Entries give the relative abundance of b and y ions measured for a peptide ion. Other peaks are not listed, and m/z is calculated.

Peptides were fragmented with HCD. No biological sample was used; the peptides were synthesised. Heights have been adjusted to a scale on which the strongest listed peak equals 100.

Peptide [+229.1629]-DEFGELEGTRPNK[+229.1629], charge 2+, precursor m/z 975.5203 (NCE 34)
345.197 85 b1
376.276 30 y1
451.274 19 y6 2+
474.240 75 b2
490.319 6 y2
515.796 2 y7 2+
572.338 13 y8 2+
587.371 100 y3
621.308 29 b3
636.859 2 y9 2+
665.370 4 y10 2+
678.330 24 b4
682.338 15 b10 2+
738.904 15 y11 2+
743.473 8 y4
787.886 11 b12 2+
803.425 44 y12 2+
807.372 73 b5
844.520 5 y5
901.542 64 y6
920.456 31 b6
1030.584 16 y7
1049.499 45 b7
1106.520 13 b8
1143.668 32 y8
1207.568 11 b9
1272.711 9 y9
1329.732 33 y10
1363.669 12 b10
1460.722 3 b11
1476.801 35 y11
1574.765 4 b12
1605.843 33 y12

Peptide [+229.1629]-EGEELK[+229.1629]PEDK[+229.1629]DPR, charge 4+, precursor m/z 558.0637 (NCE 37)
175.119 12 y1
272.172 73 y2
359.213 1 b1
545.277 1 b3
572.834 6 b6 2+
615.019 1 b10 3+
653.361 100 b11 3+
674.319 2 b4
685.882 1 b8 2+
743.396 5 b9 2+

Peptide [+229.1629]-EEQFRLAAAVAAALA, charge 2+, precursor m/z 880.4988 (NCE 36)
203.139 9 y2
274.176 2 y3
359.213 3 b1
488.255 3 b2
552.306 3 b7 2+
587.825 5 b8 2+
616.314 2 b3
623.343 26 b9 2+
672.877 40 b10 2+
708.396 73 b11 2+
743.914 100 b12 2+
779.433 74 b13 2+
835.975 14 b14 2+
1245.679 3 b9
1344.747 3 b10
1401.785 3 y14
1415.784 3 b11
1486.822 3 b12
1557.859 3 b13

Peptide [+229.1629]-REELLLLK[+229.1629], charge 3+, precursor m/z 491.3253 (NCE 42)
193.639 8 b1 2+
245.184 1 y2 2+
258.161 10 b2 2+
322.682 100 b3 2+
376.276 88 y1
379.224 33 b4 2+
386.271 6 b1
435.766 41 b5 2+
489.360 99 y2
492.308 20 b6 2+
515.314 4 b2
548.850 4 b7 2+
602.444 47 y3
644.357 22 b3
715.528 10 y4
757.441 21 b4
870.525 20 b5
983.609 10 b6
1096.693 2 b7

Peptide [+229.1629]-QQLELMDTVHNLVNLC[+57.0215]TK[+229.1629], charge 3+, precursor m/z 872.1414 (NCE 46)
358.229 34 b1
376.276 31 y1
477.323 20 y2
486.287 54 b2
599.371 33 b3
637.354 23 y3
712.874 1 b10 2+
728.414 100 b4
750.438 12 y4
769.895 2 b11 2+
841.498 52 b5
864.481 13 y5
963.549 7 y6
972.539 14 b6
1069.550 1 b16 2+
1076.634 2 y7
1087.566 42 b7
1188.613 15 b8
1287.682 4 b9

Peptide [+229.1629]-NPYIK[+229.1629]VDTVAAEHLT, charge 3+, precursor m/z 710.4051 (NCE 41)
120.066 3 y1
233.150 5 y2
344.213 73 b1
370.208 8 y3
441.266 5 b2
537.839 33 b5 2+
587.373 12 b6 2+
604.329 16 b3
644.887 100 b7 2+
695.411 70 b8 2+
717.413 14 b4
744.945 55 b9 2+
780.464 78 b10 2+
815.982 46 b11 2+
880.503 33 b12 2+
1288.767 4 b7

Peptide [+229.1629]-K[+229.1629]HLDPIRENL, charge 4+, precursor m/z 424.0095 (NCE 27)
132.102 3 y1
242.167 4 b2 3+
279.862 2 b3 3+
294.218 4 b1 2+
318.204 100 b4 3+
362.747 37 b2 2+
371.216 12 y6 2+
419.289 4 b3 2+
440.284 2 b7 3+
476.803 38 b4 2+
483.298 4 b8 3+
521.312 36 b9 3+
525.329 3 b5 2+
531.289 7 y4
644.373 3 y5
741.425 32 y6
856.452 1 y7

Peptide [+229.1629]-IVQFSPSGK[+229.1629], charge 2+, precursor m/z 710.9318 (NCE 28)
309.195 2 y4 2+
343.254 100 b1
376.276 8 y1
433.297 10 y2
442.323 69 b2
520.329 3 y3
570.381 43 b3
617.382 70 y4
704.414 46 y5
717.450 33 b4
804.482 35 b5
851.482 30 y6
979.541 23 y7
988.567 2 b7
1045.588 2 b8
1078.609 37 y8

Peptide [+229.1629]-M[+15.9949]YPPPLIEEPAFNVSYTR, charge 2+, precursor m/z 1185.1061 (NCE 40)
175.119 21 y1
276.167 3 y2
377.206 73 b1
439.230 6 y3
526.262 8 y4
540.269 27 b2
625.330 7 y5
739.373 6 y6
866.949 16 y15 2+
886.442 7 y7
915.475 4 y16 2+
944.511 8 b6
957.479 5 y8
1054.532 100 y9
1183.574 27 y10
1312.617 21 y11
1425.701 16 y12
1538.785 9 y13
1635.838 30 y14
1732.891 30 y15
1829.943 34 y16

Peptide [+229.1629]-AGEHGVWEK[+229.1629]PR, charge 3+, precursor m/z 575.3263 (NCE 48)
175.119 38 y1
272.172 22 y2
301.207 16 b1
312.669 64 b4 2+
341.180 39 b5 2+
358.229 24 b2
390.714 6 b6 2+
487.271 100 b3
550.824 6 y7 2+
619.354 5 y8 2+
624.330 11 b4
629.430 9 y3
681.352 17 b5
758.472 8 y4
780.420 10 b6
944.552 14 y5
1100.641 11 y7

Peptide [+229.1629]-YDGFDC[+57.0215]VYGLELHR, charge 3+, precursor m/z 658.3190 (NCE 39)
175.119 71 y1
312.178 18 y2
362.709 6 y6 2+
393.234 14 b1
425.262 35 y3
444.240 7 y7 2+
508.260 30 b2
554.305 35 y4
565.282 71 b3
667.389 20 y5
712.350 51 b4
724.410 100 y6
827.377 95 b5
887.473 97 y7
986.542 11 y8
987.408 46 b6
1086.476 11 b7

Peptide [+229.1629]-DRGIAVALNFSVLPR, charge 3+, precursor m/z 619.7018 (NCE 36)
175.119 19 y1
251.153 11 b2 2+
272.172 30 y2
279.664 6 b3 2+
336.206 4 b4 2+
345.197 6 b1
359.716 1 y6 2+
371.724 29 b5 2+
385.256 17 y3
421.258 49 b6 2+
456.777 100 b7 2+
484.324 24 y4
501.298 1 b2
513.319 47 b8 2+
570.340 91 b9 2+
571.356 76 y5
643.875 23 b10 2+
671.404 1 b4
687.391 31 b11 2+
718.425 44 y6
736.925 11 b12 2+
742.441 10 b5
756.954 6 y14 2+
793.467 6 b13 2+
832.468 57 y7
841.509 11 b6
912.546 21 b7
945.552 16 y8
1016.589 16 y9
1025.630 6 b8
1115.657 4 y10
1139.673 6 b9
1186.694 3 y11
1356.800 1 y13

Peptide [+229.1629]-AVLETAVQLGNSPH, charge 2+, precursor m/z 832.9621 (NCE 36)
156.077 100 y1
253.130 79 y2
301.207 22 b1
340.162 8 y3
400.276 31 b2
454.204 3 y4
511.226 10 y5
513.360 21 b3
624.310 8 y6
642.402 31 b4
743.450 35 b5
814.487 66 b6
913.556 43 b7
1041.614 26 b8
1154.698 8 b9
1211.720 3 b10